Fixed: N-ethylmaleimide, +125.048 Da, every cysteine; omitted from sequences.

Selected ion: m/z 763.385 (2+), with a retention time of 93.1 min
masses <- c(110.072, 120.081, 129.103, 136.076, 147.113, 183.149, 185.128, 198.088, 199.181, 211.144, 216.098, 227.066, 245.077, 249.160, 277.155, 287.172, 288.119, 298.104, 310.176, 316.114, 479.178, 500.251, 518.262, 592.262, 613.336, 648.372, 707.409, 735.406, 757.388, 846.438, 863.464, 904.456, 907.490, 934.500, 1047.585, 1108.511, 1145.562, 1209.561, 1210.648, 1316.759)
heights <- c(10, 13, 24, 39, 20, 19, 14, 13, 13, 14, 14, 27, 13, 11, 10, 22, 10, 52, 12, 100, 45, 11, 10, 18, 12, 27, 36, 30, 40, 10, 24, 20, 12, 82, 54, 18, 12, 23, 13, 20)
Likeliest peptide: [+42.0106]-DSAYLAQSPQLYK (0.85) or anything else (0.15)
Modified residues: acetylation on the N-terminus; Chemical formula: C69H104N16O23; Calculated mass: 1524.7460 Da; Share of listed intensity explained: 68%; Bond coverage: 9 of 12; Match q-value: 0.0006; From protein: Aspartate--tRNA ligase, cytoplasmic (AspRS, Q9XYM1); Position in protein: 272-284; Protein's organism: Drosophila melanogaster; Order not fixed by the main ion series: D1-S2, P9-L11
What each peak is: 129.103 = y1-H2O+, 136.076 = immonium Y, 147.113 = y1+, 185.128 = int. LA, 198.088 = int. QS-H2O, 216.098 = int. QS, 227.066 = b2-H2O+, 245.077 = b2+, 249.160 = int. YL-CO, 277.155 = int. YL, 288.119 = a3+, 298.104 = b3-H2O+, 310.176 = y2+, 316.114 = b3+, 479.178 = b4+, 592.262 = b5+, 648.372 = y5+, 735.406 = y6+, 846.438 = y7-NH3+, 863.464 = y7+, 934.500 = y8+, 1047.585 = y9+, 1210.648 = y10+

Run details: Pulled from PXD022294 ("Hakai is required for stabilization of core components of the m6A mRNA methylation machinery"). The sample originates from Drosophila melanogaster. The sample: strain: S2R+; material: cells; silac mix: Hakai knockdown (heavy) vs lacZ control knockdown (light), forward. Cleavage enzyme: trypsin. The instrument was Q Exactive Plus, and the fragmentation method was HCD.